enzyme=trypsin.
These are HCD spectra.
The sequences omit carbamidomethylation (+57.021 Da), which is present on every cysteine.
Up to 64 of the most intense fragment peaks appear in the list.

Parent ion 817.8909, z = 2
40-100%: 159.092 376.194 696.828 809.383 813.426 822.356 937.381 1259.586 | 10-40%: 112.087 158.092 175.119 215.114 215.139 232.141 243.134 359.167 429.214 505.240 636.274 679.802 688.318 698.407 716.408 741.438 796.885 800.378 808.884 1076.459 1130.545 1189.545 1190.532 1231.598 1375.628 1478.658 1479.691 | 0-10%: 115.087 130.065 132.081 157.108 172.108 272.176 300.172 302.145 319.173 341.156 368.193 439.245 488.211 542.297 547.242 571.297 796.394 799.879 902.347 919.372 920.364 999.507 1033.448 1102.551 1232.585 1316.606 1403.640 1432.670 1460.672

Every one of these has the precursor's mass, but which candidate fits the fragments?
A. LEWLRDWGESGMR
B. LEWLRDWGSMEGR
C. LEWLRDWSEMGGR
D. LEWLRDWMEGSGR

Answer: D, LEWLRDWMEGSGR.

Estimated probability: 99%
Ions assigned: {"immonium R-NH3": 112.09, "y1-H2O": 157.11, "y1-NH3": 158.09, "immonium W": 159.09, "y1": 175.12, "y2-NH3": 215.11, "a2": 215.14, "y2": 232.14, "b2": 243.13, "internal WL-CO": 272.18, "internal WL": 300.17, "y3-NH3": 302.15, "y3": 319.17, "y4-NH3": 359.17, "y4": 376.19, "b3": 429.21, "y5-NH3": 488.21, "y5": 505.24, "b4": 542.30, "y9^2": 547.24, "internal WLRD": 571.30, "y6": 636.27, "y11-NH3^2": 688.32, "y11^2": 696.83, "b6-NH3": 796.39, "precursor-H2O^2": 808.88, "precursor-NH3^2": 809.38, "b6": 813.43, "y7": 822.36, "y8-H2O": 919.37, "y8-NH3": 920.36, "y8": 937.38, "b7": 999.51, "y9-NH3": 1076.46, "a8": 1102.55, "b8": 1130.55, "y10-NH3": 1189.55, "a9": 1231.60, "b9": 1259.59, "b10": 1316.61, "y11-NH3": 1375.63, "b11": 1403.64, "a12": 1432.67, "b12": 1460.67}